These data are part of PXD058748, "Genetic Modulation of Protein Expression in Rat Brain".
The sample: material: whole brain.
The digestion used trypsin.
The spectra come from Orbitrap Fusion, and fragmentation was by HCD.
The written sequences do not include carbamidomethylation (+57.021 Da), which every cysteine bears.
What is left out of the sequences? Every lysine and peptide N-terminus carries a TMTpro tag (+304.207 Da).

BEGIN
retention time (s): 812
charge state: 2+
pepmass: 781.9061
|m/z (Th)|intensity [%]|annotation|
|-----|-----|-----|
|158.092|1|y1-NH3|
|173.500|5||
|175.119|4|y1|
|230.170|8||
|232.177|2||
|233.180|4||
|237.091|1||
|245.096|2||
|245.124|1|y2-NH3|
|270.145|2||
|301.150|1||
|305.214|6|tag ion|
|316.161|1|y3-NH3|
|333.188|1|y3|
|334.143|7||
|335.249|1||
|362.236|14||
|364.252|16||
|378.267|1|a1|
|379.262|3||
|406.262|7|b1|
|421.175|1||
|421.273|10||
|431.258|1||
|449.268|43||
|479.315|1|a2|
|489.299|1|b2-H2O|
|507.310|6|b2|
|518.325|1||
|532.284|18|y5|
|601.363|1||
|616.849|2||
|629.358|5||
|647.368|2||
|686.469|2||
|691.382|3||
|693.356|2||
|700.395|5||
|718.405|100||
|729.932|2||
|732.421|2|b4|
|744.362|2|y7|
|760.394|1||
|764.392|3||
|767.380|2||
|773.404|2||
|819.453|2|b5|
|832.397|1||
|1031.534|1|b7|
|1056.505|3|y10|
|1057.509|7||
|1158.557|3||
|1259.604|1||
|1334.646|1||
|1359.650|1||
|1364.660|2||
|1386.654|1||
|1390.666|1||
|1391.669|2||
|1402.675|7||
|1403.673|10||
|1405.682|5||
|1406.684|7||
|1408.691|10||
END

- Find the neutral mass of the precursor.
  1561.798 Da, found by subtracting 1.00728 from the m/z and multiplying the difference by 2.

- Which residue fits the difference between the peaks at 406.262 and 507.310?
  Subtraction gives 101.048, which matches the residue mass of threonine (T) (101.048).

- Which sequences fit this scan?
  TTPQSPDAQASR
Conf.: almost certain, 99%
Other possibilities: none close

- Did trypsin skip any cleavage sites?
  No missed cleavages.